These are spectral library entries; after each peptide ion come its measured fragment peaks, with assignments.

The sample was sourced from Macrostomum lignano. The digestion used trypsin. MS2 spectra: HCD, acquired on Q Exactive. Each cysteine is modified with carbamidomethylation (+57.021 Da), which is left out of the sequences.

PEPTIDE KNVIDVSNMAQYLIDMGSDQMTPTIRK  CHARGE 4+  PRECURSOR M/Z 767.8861
m/z 101.072, Int. 0.19 (Imm-Q)
m/z 104.053, Int. 0.50 (Imm-M)
m/z 110.072, Int. 0.10
m/z 119.050, Int. 0.09
m/z 120.081, Int. 0.40
m/z 129.103, Int. 0.54 (y1-H2O)
m/z 136.076, Int. 1.00 (Imm-Y)
m/z 157.134, Int. 0.07
m/z 159.092, Int. 0.10
m/z 171.077, Int. 0.07
m/z 173.129, Int. 0.07
m/z 175.119, Int. 0.11
m/z 183.077, Int. 0.08
m/z 183.113, Int. 0.07
m/z 183.149, Int. 0.09
m/z 185.129, Int. 0.08
m/z 186.124, Int. 0.08
m/z 187.108, Int. 0.13 (internal VS)
m/z 199.181, Int. 0.23 (internal LI-CO)
m/z 200.103, Int. 0.17 (internal AQ)
m/z 201.124, Int. 0.09 (internal ID-CO)
m/z 202.083, Int. 0.12 (internal SN)
m/z 219.080, Int. 0.13
m/z 227.176, Int. 0.08 (internal LI)
m/z 229.119, Int. 0.17 (internal ID)
m/z 234.125, Int. 0.11
m/z 242.150, Int. 0.10
m/z 247.107, Int. 0.09
m/z 249.160, Int. 0.35
m/z 262.118, Int. 0.08
m/z 264.134, Int. 0.14 (internal QY-CO)
m/z 270.181, Int. 0.14
m/z 277.155, Int. 0.22 (b5-NH3++)
m/z 292.129, Int. 0.12 (internal QY)
m/z 299.171, Int. 0.07
m/z 303.214, Int. 0.17 (y2)
m/z 304.096, Int. 0.07 (internal DMG)
m/z 342.200, Int. 0.17
m/z 363.168, Int. 0.11 (internal AQY)
m/z 388.186, Int. 0.08
m/z 391.127, Int. 0.08 (internal DMGS)
m/z 405.213, Int. 0.11 (internal QYL)
m/z 410.240, Int. 0.07
m/z 426.731, Int. 0.07 (b8-H2O++)
m/z 438.235, Int. 0.07
m/z 455.297, Int. 0.14 (b4)
m/z 486.304, Int. 0.10
m/z 501.257, Int. 0.09 (b9++)
m/z 570.327, Int. 0.17 (b5)
m/z 614.399, Int. 0.68 (y5)
m/z 669.395, Int. 0.13 (b6)
m/z 682.336, Int. 0.07 (b12++)
m/z 682.840, Int. 0.20 (y12++)
m/z 715.447, Int. 0.27 (y6)
m/z 740.351, Int. 0.17 (y13++)
m/z 749.711, Int. 0.08
m/z 796.893, Int. 0.21 (y14++)
m/z 846.492, Int. 0.11 (y7)
m/z 853.437, Int. 0.13 (y15++)
m/z 870.469, Int. 0.29 (b8)
m/z 974.550, Int. 0.11 (y8)
m/z 1001.513, Int. 0.10 (b9)
m/z 1072.552, Int. 0.09 (b10)
m/z 1233.619, Int. 0.08 (y11)
Confidence: 0.99

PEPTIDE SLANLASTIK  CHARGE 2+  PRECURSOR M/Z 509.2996
m/z 101.072, Int. 0.05
m/z 102.055, Int. 0.03
m/z 104.053, Int. 0.12
m/z 110.072, Int. 0.12
m/z 115.087, Int. 0.06
m/z 116.071, Int. 0.03
m/z 120.081, Int. 0.19
m/z 128.107, Int. 0.03
m/z 129.103, Int. 0.14 (y1-H2O)
m/z 130.065, Int. 0.05
m/z 130.086, Int. 0.05 (y1-NH3)
m/z 134.045, Int. 0.10
m/z 136.076, Int. 0.15
m/z 141.066, Int. 0.03
m/z 141.102, Int. 0.03
m/z 143.118, Int. 0.03
m/z 147.113, Int. 0.07 (y1)
m/z 157.134, Int. 0.03
m/z 159.092, Int. 0.09
m/z 169.061, Int. 0.03
m/z 169.134, Int. 0.03
m/z 171.113, Int. 0.04
m/z 172.116, Int. 0.08
m/z 173.129, Int. 1.00 (a2)
m/z 175.119, Int. 0.13
m/z 181.097, Int. 0.03
m/z 183.113, Int. 0.03 (b2-H2O)
m/z 183.149, Int. 0.03
m/z 186.087, Int. 0.08
m/z 187.144, Int. 0.07
m/z 191.066, Int. 0.05
m/z 197.129, Int. 0.07
m/z 201.124, Int. 0.28 (b2)
m/z 210.427, Int. 0.05
m/z 210.436, Int. 0.34
m/z 213.087, Int. 0.06
m/z 215.139, Int. 0.07
m/z 217.137, Int. 0.20
m/z 221.094, Int. 0.03
m/z 228.135, Int. 0.03
m/z 229.118, Int. 0.05
m/z 235.108, Int. 0.08
m/z 245.131, Int. 0.04
m/z 260.197, Int. 0.05 (y2)
m/z 272.160, Int. 0.04 (b3)
m/z 295.165, Int. 0.06
m/z 299.172, Int. 0.08 (internal LAN)
m/z 325.186, Int. 0.03
m/z 355.198, Int. 0.05
m/z 361.245, Int. 0.03 (y3)
m/z 370.209, Int. 0.04 (internal ANLA)
m/z 378.165, Int. 0.03
m/z 399.178, Int. 0.03
m/z 448.277, Int. 0.09 (y4)
m/z 485.251, Int. 0.06
m/z 519.269, Int. 0.04
m/z 519.313, Int. 0.10 (y5)
m/z 527.236, Int. 0.04
m/z 632.398, Int. 0.05 (y6)
m/z 719.378, Int. 0.04
m/z 746.441, Int. 0.10 (y7)
m/z 772.361, Int. 0.07
m/z 817.480, Int. 0.15 (y8)
m/z 905.457, Int. 0.04
Confidence: 0.99